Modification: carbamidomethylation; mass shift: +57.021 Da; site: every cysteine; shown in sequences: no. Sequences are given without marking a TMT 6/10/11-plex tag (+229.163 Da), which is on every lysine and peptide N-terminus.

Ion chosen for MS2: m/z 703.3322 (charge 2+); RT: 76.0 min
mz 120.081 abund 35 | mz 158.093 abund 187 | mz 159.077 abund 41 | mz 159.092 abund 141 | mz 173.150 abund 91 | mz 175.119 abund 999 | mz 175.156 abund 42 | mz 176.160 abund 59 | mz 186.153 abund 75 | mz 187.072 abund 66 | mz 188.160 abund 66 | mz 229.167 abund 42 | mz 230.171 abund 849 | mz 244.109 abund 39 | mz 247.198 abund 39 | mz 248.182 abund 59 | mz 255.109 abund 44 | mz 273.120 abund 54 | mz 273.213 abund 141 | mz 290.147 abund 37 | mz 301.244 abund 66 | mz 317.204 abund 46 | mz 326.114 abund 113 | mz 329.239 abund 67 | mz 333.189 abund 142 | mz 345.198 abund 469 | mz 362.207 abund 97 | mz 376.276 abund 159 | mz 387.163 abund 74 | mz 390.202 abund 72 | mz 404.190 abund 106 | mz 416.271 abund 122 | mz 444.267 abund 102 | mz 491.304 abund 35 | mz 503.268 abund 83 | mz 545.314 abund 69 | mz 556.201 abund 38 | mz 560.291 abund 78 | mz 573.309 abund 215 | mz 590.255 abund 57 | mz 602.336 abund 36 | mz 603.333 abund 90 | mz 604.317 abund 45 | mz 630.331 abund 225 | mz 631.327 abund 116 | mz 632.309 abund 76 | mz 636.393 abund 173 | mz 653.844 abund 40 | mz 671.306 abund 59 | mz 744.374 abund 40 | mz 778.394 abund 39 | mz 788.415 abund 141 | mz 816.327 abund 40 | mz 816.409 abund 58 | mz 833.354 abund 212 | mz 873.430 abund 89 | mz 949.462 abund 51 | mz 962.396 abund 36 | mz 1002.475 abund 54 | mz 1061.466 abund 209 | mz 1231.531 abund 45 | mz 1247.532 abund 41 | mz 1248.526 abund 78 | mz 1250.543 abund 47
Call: DVQ[Deamidated]GWGENDR
P(correct): 99%
Elemental formula: C56[13C]4H89N16[15N]O22 | Matched intensity: 65% | Bond coverage: 9 of 9 | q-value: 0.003 | Neutral mass: 1404.650 Da
Explained peaks:
mz,ion
158.09,y1-NH3
159.08,internal Q[Deamidated]G-CO
159.09,imm. W
175.12,y1
187.07,internal Q[Deamidated]G
230.17,cleaved tag
244.11,internal GW
273.12,y2-NH3
290.15,y2
317.20,a1
345.20,b1
387.16,y3-NH3
404.19,y3
416.27,a2
444.27,b2
545.31,a3
573.31,b3
590.26,y5
602.34,a4
630.33,b4
788.42,a5
816.33,y7-NH3
816.41,b5
833.35,y7
873.43,b6
962.40,y8
1002.48,b7
1061.47,y9

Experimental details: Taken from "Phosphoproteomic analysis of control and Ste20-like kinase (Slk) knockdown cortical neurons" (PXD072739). Sample species: Mus musculus. The study asks which phosphorylation sites in mouse cortical neurons depend on the kinase SLK. Cultured neurons were transduced with control or shRNA against Slk lentivirus (5 replicates each), TMT10plex-labelled, combined, phospho-enriched and fractionated, so each run holds all conditions mixed. Proteins were subjected to digestion with trypsin. Instrument used: Q Exactive. Fragmentation used: HCD.